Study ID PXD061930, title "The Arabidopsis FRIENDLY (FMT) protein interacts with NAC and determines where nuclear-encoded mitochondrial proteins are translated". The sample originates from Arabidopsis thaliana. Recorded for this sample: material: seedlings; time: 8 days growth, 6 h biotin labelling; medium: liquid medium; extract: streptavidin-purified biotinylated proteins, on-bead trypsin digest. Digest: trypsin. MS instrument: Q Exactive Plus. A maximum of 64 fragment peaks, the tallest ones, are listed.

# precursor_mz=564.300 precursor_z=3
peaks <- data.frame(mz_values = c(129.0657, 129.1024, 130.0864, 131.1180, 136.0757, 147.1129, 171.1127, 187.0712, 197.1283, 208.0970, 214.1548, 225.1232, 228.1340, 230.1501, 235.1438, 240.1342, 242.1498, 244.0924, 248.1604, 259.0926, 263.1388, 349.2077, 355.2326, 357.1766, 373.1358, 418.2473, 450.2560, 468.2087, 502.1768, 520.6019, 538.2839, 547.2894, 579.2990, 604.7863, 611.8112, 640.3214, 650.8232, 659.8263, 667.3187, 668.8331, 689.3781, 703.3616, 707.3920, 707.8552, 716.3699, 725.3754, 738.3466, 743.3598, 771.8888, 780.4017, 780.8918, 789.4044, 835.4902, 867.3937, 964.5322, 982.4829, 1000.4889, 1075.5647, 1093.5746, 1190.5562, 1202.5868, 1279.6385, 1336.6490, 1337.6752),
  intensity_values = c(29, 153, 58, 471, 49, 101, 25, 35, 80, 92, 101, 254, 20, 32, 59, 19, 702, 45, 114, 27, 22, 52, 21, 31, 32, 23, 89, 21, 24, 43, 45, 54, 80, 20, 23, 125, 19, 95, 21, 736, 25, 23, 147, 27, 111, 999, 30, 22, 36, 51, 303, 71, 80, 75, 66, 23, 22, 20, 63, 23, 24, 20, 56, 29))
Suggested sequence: LQIGGEEEKKETTTK - high
Mods: none
Elemental formula: C71H123N19O28
Monoisotopic mass: 1689.8785 Da
Share of listed intensity explained: 80%
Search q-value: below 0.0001
Precursor neutral mass: 1689.878 Da
Order not shown by the fragments: none
Explained peaks: y1-H2O at 129.1024, y1-NH3 at 130.0864, y1 at 147.1129, internal-IG at 171.1127, internal-GE at 187.0712, a2 at 214.1548, b2-NH3 at 225.1232, internal-IGG at 228.1340, y2-H2O at 230.1501, b2 at 242.1498, internal-GGE at 244.0924, y2 at 248.1604, internal-EE at 259.0926, y3 at 349.2077, b3 at 355.2326, internal-IGGE at 357.1766, internal-GGEE at 373.1358, y7 2+ at 418.2473, y4 at 450.2560, y9-H2O 2+ at 538.2839, y9 2+ at 547.2894, y5 at 579.2990, y10 2+ at 611.8112, y11 2+ at 640.3214, y12-H2O 2+ at 659.8263, y12 2+ at 668.8331, y6-H2O at 689.3781, y6 at 707.3920, y13-H2O 2+ at 716.3699, y13 2+ at 725.3754, y14-H2O 2+ at 780.4017, y14-NH3 2+ at 780.8918, y14 2+ at 789.4044, y7 at 835.4902, y8 at 964.5322, y9-H2O at 1075.5647, y9 at 1093.5746, y11 at 1279.6385, y12 at 1336.6490